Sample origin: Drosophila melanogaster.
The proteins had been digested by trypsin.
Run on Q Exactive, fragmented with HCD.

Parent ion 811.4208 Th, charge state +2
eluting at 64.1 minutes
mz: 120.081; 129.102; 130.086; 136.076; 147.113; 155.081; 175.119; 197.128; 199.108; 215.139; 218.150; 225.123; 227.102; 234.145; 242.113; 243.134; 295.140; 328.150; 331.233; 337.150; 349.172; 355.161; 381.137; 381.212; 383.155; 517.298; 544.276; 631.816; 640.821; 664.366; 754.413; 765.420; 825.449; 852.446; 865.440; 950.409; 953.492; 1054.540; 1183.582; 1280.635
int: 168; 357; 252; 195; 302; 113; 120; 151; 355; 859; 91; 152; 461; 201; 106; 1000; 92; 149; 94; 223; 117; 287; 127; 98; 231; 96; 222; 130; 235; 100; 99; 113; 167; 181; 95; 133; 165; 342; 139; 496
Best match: ELVPETTSTFADLAK (high, 99%)
Mods: none | Calculated monoisotopic mass: 1620.8247 Da | Precursor error: +1.5 ppm | Bonds covered: 12 of 14 | Order not fixed by the main ion series: E1-L2, A11-D12
Identified fragments: 243.134: b2, 215.139: a2, 1280.635: y12, 227.102: internal PE, 129.102: y1-H2O, 199.108: internal PE-CO, 1054.540: y10, 147.113: y1, 130.086: y1-NH3, 640.821: y12 2+, 852.446: y8, 120.081: imm(F), 953.492: y9, 225.123: b2-H2O, 197.128: internal VP, 328.150: internal PET, 1183.582: y11, 631.816: y12-H2O 2+, 765.420: y7, 664.366: y6, 517.298: y5, 331.233: y3, 218.150: y2